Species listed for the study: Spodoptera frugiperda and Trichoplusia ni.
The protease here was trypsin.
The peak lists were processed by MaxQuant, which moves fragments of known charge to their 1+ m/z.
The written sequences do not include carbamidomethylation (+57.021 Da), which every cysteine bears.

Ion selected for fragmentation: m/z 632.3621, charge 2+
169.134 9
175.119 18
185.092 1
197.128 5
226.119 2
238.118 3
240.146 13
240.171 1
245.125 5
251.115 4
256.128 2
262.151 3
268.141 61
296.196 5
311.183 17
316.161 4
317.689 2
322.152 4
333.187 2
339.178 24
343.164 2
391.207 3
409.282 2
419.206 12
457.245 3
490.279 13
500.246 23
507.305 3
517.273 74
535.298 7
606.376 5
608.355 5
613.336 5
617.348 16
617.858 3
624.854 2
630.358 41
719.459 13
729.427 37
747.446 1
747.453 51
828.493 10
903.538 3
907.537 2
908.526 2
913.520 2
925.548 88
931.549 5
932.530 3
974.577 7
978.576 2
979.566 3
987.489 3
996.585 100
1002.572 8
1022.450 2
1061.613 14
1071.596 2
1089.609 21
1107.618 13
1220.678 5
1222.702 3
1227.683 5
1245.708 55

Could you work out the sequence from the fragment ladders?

Taking the precursor at m/z 632.3621 with its charge of 2+, we get a neutral mass of 1262.710 Da.

Start at 19.018 (water plus a proton) and follow the y series from the C-terminus:
y1 175.119: +156.101 = R
y2 262.151: +87.032 = S
y3 333.187: +71.036 = A
y5 517.273: +184.086 = tentatively P + S, order unknown
y6 630.358: +113.085 = L/I
y7 729.427: +99.069 = V
y8 828.493: +99.066 = V
y9 925.548: +97.055 = P
y10 996.585: +71.037 = A
Between the last y ion and the whole peptide (MH+): 267.13 = residues not identified by this step

b ions read from the N-terminal end; the starting point is a proton (1.007):
b ion 268.141: +267.134 = residues not identified by this step
b ion 339.178: +71.037 = A
b ion 535.298: +196.120 = tentatively P + V, order unknown
b ion 747.453: +212.155 = tentatively L/I + V, order unknown
b ion 1002.572: +255.119 = residues not identified by this step
b ion 1089.609: +87.037 = S
MH+ less water exceeds the last b ion by 156.10, corresponding to R

Sequence with mass gaps: (267.134 Da)APVVL(184.086 Da)ASR. I and L are not distinguished.

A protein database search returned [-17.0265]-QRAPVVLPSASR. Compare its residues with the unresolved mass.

The gap of 267.134 is [-17.0265]-QR, calculated 267.133.
The gap of 184.086 is PS, calculated 184.085.
Whole peptide: calculated 1262.710 Da, measured 1262.710.

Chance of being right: 99%
Annotated peaks:
| m/z | ion |
|---|---|
| 169.134 | internal PV-28 |
| 175.119 | y1 |
| 185.092 | internal PS |
| 197.128 | internal PV |
| 238.118 | internal PSA-18 |
| 240.146 | a2 |
| 245.125 | y2-17 |
| 251.115 | b2-17 |
| 256.128 | internal PSA |
| 262.151 | y2 |
| 268.141 | b2 |
| 296.196 | internal PVV |
| 311.183 | a3 |
| 316.161 | y3-17 |
| 317.689 | b6(2+) |
| 322.152 | b3-17 |
| 333.187 | y3 |
| 339.178 | b3 |
| 343.164 | internal PSAS |
| 409.282 | internal PVVL |
| 419.206 | b4-17 |
| 490.279 | y10-17(2+) |
| 500.246 | y5-17 |
| 507.305 | a5 |
| 517.273 | y5 |
| 535.298 | b5 |
| 613.336 | y6-17 |
| 617.348 | b6-17 |
| 630.358 | y6 |
| 719.459 | a7 |
| 729.427 | y7 |
| 747.453 | b7 |
| 828.493 | y8 |
| 907.537 | y9-18 |
| 908.526 | y9-17 |
| 913.520 | b9-18 |
| 925.548 | y9 |
| 974.577 | a10 |
| 978.576 | y10-18 |
| 979.566 | y10-17 |
| 996.585 | y10 |
| 1002.572 | b10 |
| 1061.613 | a11 |
| 1071.596 | b11-18 |
| 1089.609 | b11 |